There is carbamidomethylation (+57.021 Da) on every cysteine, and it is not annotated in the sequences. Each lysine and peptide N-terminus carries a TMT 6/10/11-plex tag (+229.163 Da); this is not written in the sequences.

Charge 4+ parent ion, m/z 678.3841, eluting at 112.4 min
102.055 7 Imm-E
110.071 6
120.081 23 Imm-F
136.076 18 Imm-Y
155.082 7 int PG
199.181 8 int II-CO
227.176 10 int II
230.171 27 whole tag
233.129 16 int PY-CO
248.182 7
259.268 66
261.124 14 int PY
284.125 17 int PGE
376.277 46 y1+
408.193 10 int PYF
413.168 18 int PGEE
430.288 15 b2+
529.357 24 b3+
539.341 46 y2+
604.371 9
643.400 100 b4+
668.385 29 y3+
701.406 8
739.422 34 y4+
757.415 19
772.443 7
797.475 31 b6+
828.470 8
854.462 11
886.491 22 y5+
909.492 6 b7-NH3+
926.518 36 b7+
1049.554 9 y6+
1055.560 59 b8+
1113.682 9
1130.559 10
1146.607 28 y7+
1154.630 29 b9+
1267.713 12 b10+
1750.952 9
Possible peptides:
  SIVNPGEEVIILAPYFAEYK	firm, 99%
Molecular formula: C123[13C]8H202N24[15N]2O35
Backbone bonds with an ion: 15 of 19
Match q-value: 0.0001
Protein: Putative aspartate aminotransferase YhdR (yhdR, O07587)
Position in protein: 116-135
Observed mass: 2709.507 Da

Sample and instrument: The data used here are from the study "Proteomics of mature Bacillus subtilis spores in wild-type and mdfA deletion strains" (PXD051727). The specimen is from Bacillus subtilis PY79. Sample details: strain: PY79; material: mature spores; extract: high pH reversed-phase peptide fraction; fraction: 5. The digesting enzyme was trypsin. The mass spectrometer used for acquisition was Orbitrap Fusion.